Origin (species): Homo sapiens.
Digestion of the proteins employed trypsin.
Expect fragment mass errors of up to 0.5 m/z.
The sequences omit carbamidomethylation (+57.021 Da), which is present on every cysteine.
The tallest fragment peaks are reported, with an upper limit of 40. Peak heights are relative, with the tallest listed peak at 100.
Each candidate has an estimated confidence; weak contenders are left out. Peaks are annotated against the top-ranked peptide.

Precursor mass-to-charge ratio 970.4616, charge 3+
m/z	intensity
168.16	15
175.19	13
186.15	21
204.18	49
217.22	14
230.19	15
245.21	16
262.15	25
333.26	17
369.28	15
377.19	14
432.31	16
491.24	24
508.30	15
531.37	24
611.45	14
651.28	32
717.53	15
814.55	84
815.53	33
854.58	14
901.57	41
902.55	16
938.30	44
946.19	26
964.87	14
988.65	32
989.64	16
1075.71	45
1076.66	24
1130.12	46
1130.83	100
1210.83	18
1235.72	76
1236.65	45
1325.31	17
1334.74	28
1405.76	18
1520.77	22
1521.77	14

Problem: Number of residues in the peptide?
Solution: Peptide length = 27 residues.

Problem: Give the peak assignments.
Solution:
- y1, 175.19
- y3, 333.26
- y4, 432.31
- y5, 531.37
- y7, 717.53
- y8, 814.55
- y9, 901.57
- y10, 988.65
- y11, 1075.71
- y12, 1235.72
- y13, 1334.74
- y14, 1405.76
- y15, 1520.77
- y18++, 946.19
- y22++, 1130.12
- b2, 262.15
- b3, 377.19
- b4, 491.24
- b5, 651.28
- b2-NH3, 245.21
- precursor-H2O+++, 964.87
- y8 isotope, 815.53
- y9 isotope, 902.55
- y10 isotope, 989.64
- y11 isotope, 1076.66
- y12 isotope, 1236.65
- y15 isotope, 1521.77

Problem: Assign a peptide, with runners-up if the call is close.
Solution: FNDNCPTAVLEKDAVCSSSPSVVVSAR 0.99

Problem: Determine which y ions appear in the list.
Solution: y1, y3, y4, y5, y7, y8, y9, y10, y11, y12, y13, y14, y15, y18 and y22.

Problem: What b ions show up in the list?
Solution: b2, b3, b4 and b5.

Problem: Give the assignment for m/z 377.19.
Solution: It is b3 at m/z 377.19: the first 3 residues (FND), charge 1+.

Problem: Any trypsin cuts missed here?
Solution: 1 skipped, after K12.